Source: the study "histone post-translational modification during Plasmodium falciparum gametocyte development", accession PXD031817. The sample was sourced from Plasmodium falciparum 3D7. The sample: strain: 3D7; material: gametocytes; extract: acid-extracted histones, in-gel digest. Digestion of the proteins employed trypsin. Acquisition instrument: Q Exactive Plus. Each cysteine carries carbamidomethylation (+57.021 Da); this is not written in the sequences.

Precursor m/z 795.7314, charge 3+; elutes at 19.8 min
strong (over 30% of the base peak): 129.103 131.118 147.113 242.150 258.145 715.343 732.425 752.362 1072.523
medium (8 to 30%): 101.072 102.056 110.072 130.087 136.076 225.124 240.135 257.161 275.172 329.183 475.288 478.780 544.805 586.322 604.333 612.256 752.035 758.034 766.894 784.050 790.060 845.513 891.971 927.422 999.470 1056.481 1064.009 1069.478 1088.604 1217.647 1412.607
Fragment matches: 147.113 (y1), 275.172 (y2), 475.288 (y4), 604.333 (y5), 732.425 (y6), 845.513 (y7), 1088.604 (y9), 544.805 (y9^2), 1217.647 (y10), 766.894 (y13^2), 891.971 (y15^2), 1072.523 (y18^2), 758.034 (y19^3), 242.150 (b2), 329.183 (b3), 1069.478 (b9), 1412.607 (b12), 999.470 (b17^2), 129.103 (y1-H2O), 130.087 (y1-NH3), 257.161 (y2-H2O), 258.145 (y2-NH3), 586.322 (y5-H2O), 478.780 (y8-NH3^2), 1064.009 (y18-NH3^2), 225.124 (b2-NH3), 790.060 (precursor-NH3^3), 101.072 (immonium Q), 102.056 (immonium E), 110.072 (immonium H)
Sequence: IQSNCHLSEVEDQIKESIQK
Confidence in the match: high
Formula: C99H165N29O37S | Calculated monoisotopic mass: 2384.1642 Da | Mass error: +3.4 ppm | Matched intensity: 79% | Backbone bonds with an ion: 16 of 19 | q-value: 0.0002 | Taxon: Plasmodium falciparum | Order taken from the database: N4-C5, H6-L7, S8-E9